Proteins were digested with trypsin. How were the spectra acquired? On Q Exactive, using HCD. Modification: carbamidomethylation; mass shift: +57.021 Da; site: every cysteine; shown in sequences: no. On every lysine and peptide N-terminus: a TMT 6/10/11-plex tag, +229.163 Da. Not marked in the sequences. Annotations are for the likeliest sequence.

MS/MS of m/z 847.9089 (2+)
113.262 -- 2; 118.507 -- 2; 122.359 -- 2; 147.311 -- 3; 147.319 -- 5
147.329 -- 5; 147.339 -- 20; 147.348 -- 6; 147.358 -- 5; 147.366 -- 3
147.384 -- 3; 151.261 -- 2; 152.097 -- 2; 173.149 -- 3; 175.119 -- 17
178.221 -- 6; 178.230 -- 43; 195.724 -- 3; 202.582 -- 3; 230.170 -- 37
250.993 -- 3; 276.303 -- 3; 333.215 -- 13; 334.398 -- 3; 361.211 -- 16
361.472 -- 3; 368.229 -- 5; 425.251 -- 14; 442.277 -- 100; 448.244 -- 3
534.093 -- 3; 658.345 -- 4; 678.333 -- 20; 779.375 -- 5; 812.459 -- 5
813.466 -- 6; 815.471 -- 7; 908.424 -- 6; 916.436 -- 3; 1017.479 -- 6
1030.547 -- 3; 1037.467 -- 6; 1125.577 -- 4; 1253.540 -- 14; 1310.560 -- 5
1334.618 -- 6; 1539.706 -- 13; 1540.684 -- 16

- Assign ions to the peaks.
  175.119 y1, 230.170 tag ion, 333.215 a1, 361.211 b1, 368.229 y3-NH3, 425.251 y4-NH3, 442.277 y4, 448.244 b2, 658.345 y6, 678.333 b4, 779.375 b5, 908.424 b6, 916.436 y8, 1017.479 y9, 1037.467 b7, 1253.540 b9, 1310.560 b10, 1334.618 y12

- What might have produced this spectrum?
  MSTETEETDGPLR (high)

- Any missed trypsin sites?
  No missed cleavages.

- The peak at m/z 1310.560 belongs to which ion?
  The ion b10 accounts for m/z 1310.560: the first 10 residues (MSTETEETDG), charge 1+.

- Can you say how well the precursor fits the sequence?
  With a calculated m/z of 847.9089, the error comes to 0.0 ppm.